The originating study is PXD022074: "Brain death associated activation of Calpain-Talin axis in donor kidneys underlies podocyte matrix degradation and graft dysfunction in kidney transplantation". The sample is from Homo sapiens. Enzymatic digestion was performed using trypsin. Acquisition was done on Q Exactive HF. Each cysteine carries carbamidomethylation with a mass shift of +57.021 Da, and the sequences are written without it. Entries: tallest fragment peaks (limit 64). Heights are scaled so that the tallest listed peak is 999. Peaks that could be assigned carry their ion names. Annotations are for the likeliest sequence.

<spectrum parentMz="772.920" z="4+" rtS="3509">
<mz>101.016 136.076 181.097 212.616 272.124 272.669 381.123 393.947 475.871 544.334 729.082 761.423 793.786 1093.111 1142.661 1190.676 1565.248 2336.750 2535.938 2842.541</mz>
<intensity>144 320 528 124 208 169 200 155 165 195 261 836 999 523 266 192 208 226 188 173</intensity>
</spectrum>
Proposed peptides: unassigned
Neutral mass: 3087.651 Da